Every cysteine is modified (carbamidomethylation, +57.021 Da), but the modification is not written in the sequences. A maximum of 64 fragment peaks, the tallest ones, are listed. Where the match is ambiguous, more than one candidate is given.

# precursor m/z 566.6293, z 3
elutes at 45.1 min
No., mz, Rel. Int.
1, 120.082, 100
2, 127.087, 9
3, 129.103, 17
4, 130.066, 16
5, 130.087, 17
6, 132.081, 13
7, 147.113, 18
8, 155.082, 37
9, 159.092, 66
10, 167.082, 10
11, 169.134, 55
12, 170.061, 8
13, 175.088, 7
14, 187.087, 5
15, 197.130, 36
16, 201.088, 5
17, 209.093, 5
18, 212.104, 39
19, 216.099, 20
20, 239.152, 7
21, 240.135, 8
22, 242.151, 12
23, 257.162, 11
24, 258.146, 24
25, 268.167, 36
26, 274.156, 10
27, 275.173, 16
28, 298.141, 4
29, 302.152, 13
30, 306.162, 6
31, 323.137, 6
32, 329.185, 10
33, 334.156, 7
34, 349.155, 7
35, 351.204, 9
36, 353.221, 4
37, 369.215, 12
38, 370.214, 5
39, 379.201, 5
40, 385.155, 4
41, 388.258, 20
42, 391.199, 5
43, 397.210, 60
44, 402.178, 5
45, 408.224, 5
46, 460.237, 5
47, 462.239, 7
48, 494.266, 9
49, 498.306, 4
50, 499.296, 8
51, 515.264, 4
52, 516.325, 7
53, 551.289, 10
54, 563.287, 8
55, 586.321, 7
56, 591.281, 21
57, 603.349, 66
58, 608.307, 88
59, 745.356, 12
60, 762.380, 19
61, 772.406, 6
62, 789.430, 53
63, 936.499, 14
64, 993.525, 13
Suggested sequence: PVAEPNPGFWSQLQK
Match confidence: near certain, 99%
Next best: none in contention
Calculated monoisotopic mass: 1696.8573 Da
Precursor mass error: +5.2 ppm
Matched intensity: 85%
Backbone bonds with an ion: 12 of 14
From protein: Dual specificity phosphatase 28 (DUSP28, Q4G0W2)
Position in protein: 138-152
Precursor neutral mass: 1696.866 Da
Order taken from the database: P1-V2, S11-Q12
Marked peaks: imm(F) (120.082), PG-CO internal (127.087), y1-H2O (129.103), y1-NH3 (130.087), y1 (147.113), PG internal (155.082), imm(W) (159.092), a2 (169.134), b2 (197.130), AE internal (201.088), PN internal (212.104), SQ internal (216.099), QL internal (242.151), y2-H2O (257.162), y2-NH3 (258.146), b3 (268.167), y2 (275.173), AEP internal (298.141), PGF internal (302.152), FW-CO internal (306.162), SQL internal (329.185), FW internal (334.156), a4 (369.215), b4-H2O (379.201), y3 (388.258), b4 (397.210), WSQ internal (402.178), y7-NH3(2+) (460.237), b5 (494.266), y4-H2O (498.306), WSQL internal (515.264), y5-NH3 (586.321), b6-NH3 (591.281), y5 (603.349), b6 (608.307), b8-NH3 (745.356), b8 (762.380), y6-NH3 (772.406), y6 (789.430), y7 (936.499), y8 (993.525)

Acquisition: Species: Homo sapiens. Digested with trypsin. Acquired with HCD fragmentation.